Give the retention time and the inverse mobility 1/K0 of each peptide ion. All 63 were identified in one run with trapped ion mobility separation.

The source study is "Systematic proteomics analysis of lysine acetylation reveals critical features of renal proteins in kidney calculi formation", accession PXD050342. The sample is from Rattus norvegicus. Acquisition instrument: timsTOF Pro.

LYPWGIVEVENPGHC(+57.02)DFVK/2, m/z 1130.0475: 73.4 min, 1/K0 1.331
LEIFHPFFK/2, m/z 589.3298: 69.5 min, 1/K0 0.938
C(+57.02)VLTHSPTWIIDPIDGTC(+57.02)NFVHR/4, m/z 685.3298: 73.6 min, 1/K0 0.953
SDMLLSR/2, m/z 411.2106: 25.0 min, 1/K0 0.786
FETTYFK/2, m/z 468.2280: 33.7 min, 1/K0 0.813
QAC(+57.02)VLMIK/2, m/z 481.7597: 37.3 min, 1/K0 0.844
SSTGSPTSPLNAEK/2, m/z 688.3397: 14.5 min, 1/K0 0.963
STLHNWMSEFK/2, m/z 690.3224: 48.2 min, 1/K0 1.009
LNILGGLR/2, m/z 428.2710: 55.7 min, 1/K0 0.812
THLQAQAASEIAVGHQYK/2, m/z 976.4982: 24.0 min, 1/K0 1.220
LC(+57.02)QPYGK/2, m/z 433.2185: 10.6 min, 1/K0 0.829
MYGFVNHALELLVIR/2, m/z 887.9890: 80.0 min, 1/K0 1.194
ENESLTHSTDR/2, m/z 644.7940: 7.7 min, 1/K0 0.961
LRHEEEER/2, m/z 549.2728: 4.7 min, 1/K0 0.869
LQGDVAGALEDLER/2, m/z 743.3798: 61.7 min, 1/K0 1.023
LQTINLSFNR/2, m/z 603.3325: 53.4 min, 1/K0 0.927
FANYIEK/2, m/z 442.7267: 22.7 min, 1/K0 0.835
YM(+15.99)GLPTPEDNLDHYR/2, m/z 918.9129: 42.9 min, 1/K0 1.116
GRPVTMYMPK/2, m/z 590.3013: 25.2 min, 1/K0 0.964
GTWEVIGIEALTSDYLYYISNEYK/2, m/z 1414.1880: 89.7 min, 1/K0 1.347
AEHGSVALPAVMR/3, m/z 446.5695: 36.3 min, 1/K0 0.806
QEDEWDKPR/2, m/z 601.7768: 10.5 min, 1/K0 0.950
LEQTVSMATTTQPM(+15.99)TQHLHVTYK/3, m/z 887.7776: 47.9 min, 1/K0 1.038
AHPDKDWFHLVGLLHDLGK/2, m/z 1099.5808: 75.1 min, 1/K0 1.282
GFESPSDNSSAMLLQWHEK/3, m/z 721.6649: 57.3 min, 1/K0 1.012
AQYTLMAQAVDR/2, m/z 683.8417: 41.9 min, 1/K0 1.009
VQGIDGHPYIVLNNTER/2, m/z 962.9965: 43.7 min, 1/K0 1.171
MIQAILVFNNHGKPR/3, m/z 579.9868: 47.0 min, 1/K0 0.893
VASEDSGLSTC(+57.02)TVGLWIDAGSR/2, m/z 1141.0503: 70.8 min, 1/K0 1.281
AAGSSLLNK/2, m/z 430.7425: 14.7 min, 1/K0 0.785
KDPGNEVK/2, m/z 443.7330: 5.9 min, 1/K0 0.796
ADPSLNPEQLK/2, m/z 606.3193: 31.6 min, 1/K0 0.956
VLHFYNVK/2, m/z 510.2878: 28.4 min, 1/K0 0.909
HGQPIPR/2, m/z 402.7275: 7.6 min, 1/K0 0.833
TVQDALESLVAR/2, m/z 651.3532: 67.8 min, 1/K0 0.966
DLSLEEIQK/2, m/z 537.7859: 42.0 min, 1/K0 0.884
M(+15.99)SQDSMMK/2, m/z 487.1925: 8.6 min, 1/K0 0.847
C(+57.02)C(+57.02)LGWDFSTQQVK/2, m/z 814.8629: 56.1 min, 1/K0 1.064
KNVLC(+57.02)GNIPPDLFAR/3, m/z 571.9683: 60.0 min, 1/K0 0.828
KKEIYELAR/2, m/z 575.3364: 13.8 min, 1/K0 0.910
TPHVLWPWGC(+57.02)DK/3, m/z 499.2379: 59.6 min, 1/K0 0.769
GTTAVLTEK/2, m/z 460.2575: 13.8 min, 1/K0 0.830
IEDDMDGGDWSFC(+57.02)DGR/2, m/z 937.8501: 51.9 min, 1/K0 1.097
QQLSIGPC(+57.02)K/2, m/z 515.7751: 22.3 min, 1/K0 0.865
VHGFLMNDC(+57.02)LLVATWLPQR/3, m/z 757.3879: 79.9 min, 1/K0 1.038
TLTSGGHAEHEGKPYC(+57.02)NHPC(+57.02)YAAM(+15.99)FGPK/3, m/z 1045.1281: 24.2 min, 1/K0 1.169
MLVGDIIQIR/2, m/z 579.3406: 70.9 min, 1/K0 0.932
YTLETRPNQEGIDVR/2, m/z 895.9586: 31.3 min, 1/K0 1.138
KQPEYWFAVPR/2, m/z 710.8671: 52.2 min, 1/K0 1.013
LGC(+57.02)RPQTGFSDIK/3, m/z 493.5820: 23.7 min, 1/K0 0.801
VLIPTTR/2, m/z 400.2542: 27.3 min, 1/K0 0.784
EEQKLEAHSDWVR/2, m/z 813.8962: 18.4 min, 1/K0 1.060
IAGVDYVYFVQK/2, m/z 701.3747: 63.3 min, 1/K0 1.008
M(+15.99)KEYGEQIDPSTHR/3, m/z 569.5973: 10.6 min, 1/K0 0.890
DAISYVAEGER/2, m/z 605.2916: 32.5 min, 1/K0 0.930
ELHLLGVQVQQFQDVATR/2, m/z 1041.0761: 68.4 min, 1/K0 1.246
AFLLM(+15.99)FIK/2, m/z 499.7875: 78.5 min, 1/K0 0.862
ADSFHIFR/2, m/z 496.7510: 36.3 min, 1/K0 0.863
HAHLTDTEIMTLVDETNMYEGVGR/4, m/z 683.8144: 71.3 min, 1/K0 0.868
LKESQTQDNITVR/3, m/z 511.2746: 12.6 min, 1/K0 0.864
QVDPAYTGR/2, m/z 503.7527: 11.8 min, 1/K0 0.840
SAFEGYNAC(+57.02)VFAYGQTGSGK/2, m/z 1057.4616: 56.8 min, 1/K0 1.205
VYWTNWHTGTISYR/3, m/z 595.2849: 52.0 min, 1/K0 0.850